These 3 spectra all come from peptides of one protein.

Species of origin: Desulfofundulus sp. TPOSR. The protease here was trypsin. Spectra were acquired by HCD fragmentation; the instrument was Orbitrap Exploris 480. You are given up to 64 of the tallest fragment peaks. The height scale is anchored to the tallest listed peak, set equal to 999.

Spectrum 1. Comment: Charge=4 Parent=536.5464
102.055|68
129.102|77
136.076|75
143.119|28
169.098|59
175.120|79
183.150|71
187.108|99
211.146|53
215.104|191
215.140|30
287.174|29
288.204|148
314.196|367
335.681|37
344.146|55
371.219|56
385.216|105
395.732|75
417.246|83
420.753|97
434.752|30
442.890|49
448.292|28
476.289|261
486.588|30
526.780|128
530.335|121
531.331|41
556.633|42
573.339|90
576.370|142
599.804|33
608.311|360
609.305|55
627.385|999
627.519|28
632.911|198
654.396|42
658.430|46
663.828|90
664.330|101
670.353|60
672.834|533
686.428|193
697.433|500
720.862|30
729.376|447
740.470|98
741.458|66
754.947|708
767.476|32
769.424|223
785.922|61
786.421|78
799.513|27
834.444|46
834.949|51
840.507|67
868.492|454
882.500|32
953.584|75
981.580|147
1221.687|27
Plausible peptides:
1. KYALPLLEYFDREKTTR [secure, 99%]
Matched peaks:
102.055	imm. E
136.076	imm. Y
175.120	y(1)
287.174	b(5)(2+)
395.732	y(6)(2+)
448.292	a(4)
476.289	b(4)
486.588	y(11)(3+)
526.780	y(8)(2+)
556.633	y(13)(3+)
573.339	b(5)
599.804	y(9)-17(2+)
608.311	y(9)(2+)
658.430	a(6)
663.828	y(10)-18(2+)
664.330	y(10)-18(2+) 13C
672.834	y(10)(2+)
686.428	b(6)
720.862	y(11)-17(2+)
729.376	y(11)(2+)
785.922	y(12)(2+)
786.421	y(12)(2+) 13C
799.513	b(7)
834.444	y(13)(2+)
834.949	y(13)(2+) 13C
Probably mixed in: VDELGRVVIPIELR, charge 3, m/z 536.66; its peaks: b(2) 215.104, y(2) 288.204, b(3) 344.146, y(3) 417.246, y(4) 530.335, y(5) 627.385, b(6) 670.353, y(6) 740.470, b(7) 769.424, b(8) 868.492, b(9) 981.580

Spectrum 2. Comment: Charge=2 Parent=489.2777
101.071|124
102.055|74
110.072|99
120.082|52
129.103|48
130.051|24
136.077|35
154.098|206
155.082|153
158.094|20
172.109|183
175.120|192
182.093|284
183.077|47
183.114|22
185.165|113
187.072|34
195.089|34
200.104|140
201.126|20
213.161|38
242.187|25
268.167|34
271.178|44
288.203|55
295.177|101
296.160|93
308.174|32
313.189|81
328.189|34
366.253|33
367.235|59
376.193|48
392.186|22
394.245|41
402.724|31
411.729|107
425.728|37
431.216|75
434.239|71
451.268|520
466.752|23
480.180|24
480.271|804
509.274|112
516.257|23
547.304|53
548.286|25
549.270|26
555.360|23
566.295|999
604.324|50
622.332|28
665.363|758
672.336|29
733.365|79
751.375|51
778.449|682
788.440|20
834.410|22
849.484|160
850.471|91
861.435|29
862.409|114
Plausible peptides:
1. QALVDYLR [secure, 99%]
Matched peaks:
101.071	a(1)
136.077	imm. Y
158.094	y(1)-17
172.109	a(2)
175.120	y(1)
182.093	b(2)-18
183.077	b(2)-17
185.165	int. LV-28
200.104	b(2)
213.161	int. LV
271.178	y(2)-17
288.203	y(2)
295.177	b(3)-18
296.160	b(3)-17
313.189	b(3)
328.189	int. LVD
392.186	int. DYL
394.245	b(4)-18
434.239	y(3)-17
451.268	y(3)
480.271	p-18(2+)
509.274	b(5)-18
548.286	y(4)-18
549.270	y(4)-17
566.295	y(4)
665.363	y(5)
672.336	b(6)-18
778.449	y(6)
849.484	y(7)

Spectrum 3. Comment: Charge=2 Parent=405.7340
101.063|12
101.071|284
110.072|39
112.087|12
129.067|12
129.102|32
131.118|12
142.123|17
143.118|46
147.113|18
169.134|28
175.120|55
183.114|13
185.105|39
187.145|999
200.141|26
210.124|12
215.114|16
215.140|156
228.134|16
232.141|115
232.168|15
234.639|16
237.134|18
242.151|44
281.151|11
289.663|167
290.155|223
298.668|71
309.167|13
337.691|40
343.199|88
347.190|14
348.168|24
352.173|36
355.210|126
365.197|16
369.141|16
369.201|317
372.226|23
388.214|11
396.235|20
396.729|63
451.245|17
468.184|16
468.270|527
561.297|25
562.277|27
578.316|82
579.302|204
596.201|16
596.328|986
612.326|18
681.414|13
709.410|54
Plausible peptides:
1. TLQVHGR [secure, 99%]
Matched peaks:
101.071	imm. Q
110.072	imm. H
112.087	imm. R-17
175.120	y(1)
187.145	a(2)
200.141	int. QV-28
215.114	y(2)-17
215.140	b(2)
228.134	int. QV
232.141	y(2)
234.639	y(4)(2+)
237.134	int. VH
242.151	int. LQ
290.155	y(5)-17(2+)
298.668	y(5)(2+)
343.199	b(3)
352.173	y(3)-17
355.210	y(6)(2+)
365.197	int. QVH
369.201	y(3)
396.729	p-18(2+)
451.245	y(4)-17
468.270	y(4)
579.302	y(5)-17
596.328	y(5)
709.410	y(6)

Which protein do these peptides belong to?
Selenocysteine-specific elongation factor (SAMN02745219_02517, A0A1M6J5V9, Desulfofundulus thermosubterraneus).

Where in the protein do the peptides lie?
TLQVHGR (225-231), QALVDYLR (582-589), KYALPLLEYFDREKTTR (608-624).

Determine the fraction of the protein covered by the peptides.
They cover 5% of the protein, 32 of its 642 residues.